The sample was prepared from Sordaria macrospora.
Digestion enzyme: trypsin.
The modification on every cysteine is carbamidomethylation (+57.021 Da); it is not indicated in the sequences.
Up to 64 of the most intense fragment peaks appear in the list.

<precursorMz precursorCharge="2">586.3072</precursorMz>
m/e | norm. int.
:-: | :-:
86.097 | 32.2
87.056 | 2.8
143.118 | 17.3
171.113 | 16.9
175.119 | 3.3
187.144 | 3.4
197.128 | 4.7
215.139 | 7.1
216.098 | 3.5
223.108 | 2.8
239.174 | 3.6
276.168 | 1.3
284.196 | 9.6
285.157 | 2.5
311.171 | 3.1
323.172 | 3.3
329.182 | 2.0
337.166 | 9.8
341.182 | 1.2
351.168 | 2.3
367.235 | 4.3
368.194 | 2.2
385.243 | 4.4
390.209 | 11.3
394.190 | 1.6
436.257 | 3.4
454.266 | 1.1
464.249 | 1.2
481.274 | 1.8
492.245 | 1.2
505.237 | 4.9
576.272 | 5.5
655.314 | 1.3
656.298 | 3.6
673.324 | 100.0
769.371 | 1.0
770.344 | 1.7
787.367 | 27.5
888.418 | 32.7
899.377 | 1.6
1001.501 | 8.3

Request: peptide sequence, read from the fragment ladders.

The precursor ion at m/z 586.3072 carries charge 2+, so its neutral mass is 1170.600 Da.

Starting from water plus a proton (19.018), the y series reads from the C-terminus:
y1 175.119: +156.101 = R
y2 276.168: +101.049 = T
y3 390.209: +114.041 = N
y4 505.237: +115.028 = D
y5 576.272: +71.035 = A
y6 673.324: +97.052 = P
y7 787.367: +114.043 = N
y8 888.418: +101.051 = T
y9 1001.501: +113.083 = L/I
The last y ion falls 170.11 short of MH+, which corresponds to maybe A + V, or G + L/I; order not shown

b ions read from the N-terminal end; the starting point is a proton (1.007):
b2 171.113: +170.106 = maybe A + V, or G + L/I; order not shown
b3 284.196: +113.083 = L/I
b4 385.243: +101.047 = T

Putting the steps together: [170.106]LTNPADNTR. This is not a full sequence. Leu and Ile weigh the same, so both are written L.

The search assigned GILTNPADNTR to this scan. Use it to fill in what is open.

170.106 = GI (calculated 170.106)
Calculated mass 1170.599 Da; observed 1170.600 Da.

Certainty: very high, 99%
What each peak is: imm. L/I at 86.10; imm. N at 87.06; a2 at 143.12; b2 at 171.11; y1 at 175.12; LT-CO internal at 187.14; LT-H2O internal at 197.13; LT internal at 215.14; TN internal at 216.10; y2 at 276.17; b3 at 284.20; LTN-H2O internal at 311.17; LTN internal at 329.18; y6^2 at 337.17; b4-H2O at 367.24; b4 at 385.24; y3 at 390.21; y7^2 at 394.19; b5-H2O at 481.27; y9-H2O^2 at 492.25; y4 at 505.24; y5 at 576.27; y6-H2O at 655.31; y6-NH3 at 656.30; y6 at 673.32; y7-NH3 at 770.34; y7 at 787.37; y8 at 888.42; y9 at 1001.50